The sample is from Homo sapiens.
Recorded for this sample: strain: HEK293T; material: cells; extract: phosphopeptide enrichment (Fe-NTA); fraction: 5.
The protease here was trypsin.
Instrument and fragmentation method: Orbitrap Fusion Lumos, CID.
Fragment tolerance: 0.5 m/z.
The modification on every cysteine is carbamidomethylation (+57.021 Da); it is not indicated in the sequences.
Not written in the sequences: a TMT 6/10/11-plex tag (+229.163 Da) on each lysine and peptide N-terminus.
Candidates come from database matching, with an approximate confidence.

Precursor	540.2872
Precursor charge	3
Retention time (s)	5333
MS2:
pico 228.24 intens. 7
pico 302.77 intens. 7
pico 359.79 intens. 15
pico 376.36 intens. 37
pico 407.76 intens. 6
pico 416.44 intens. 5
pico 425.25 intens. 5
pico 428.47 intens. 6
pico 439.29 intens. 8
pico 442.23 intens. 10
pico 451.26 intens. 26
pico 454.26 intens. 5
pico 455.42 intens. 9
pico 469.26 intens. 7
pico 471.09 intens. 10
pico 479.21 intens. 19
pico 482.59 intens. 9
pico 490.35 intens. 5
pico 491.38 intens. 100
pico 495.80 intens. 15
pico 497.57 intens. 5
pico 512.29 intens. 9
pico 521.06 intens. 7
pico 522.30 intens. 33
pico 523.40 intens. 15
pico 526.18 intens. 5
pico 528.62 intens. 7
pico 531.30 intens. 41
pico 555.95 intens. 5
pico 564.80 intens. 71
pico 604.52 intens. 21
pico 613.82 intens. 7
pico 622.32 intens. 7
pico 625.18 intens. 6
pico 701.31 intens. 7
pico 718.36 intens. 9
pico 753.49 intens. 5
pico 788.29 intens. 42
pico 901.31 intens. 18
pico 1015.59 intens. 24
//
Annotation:
| m/z | ion |
|---|---|
| 491.38 | y2 |
| 564.80 | b7^2 |
| 788.29 | b4 |
| 376.36 | y1 |
| 451.26 | b5^2 |
| 1015.59 | b6 |
| 604.52 | y3 |
| 901.31 | b5 |
| 359.79 | y4^2 |
| 442.23 | b5-H2O^2 |
| 718.36 | y4 |
| 622.32 | b8^2 |
| 302.77 | y3^2 |
| 555.95 | b7-H2O^2 |
| 416.44 | y5^2 |
Ranking:
* SLDY[+79.9663]LNLDK [60%]
* S[+79.9663]LDYLNLDK [40%]
Same sequence; the site is what is uncertain.
Taxon: Homo sapiens | Measured neutral mass: 1617.840 Da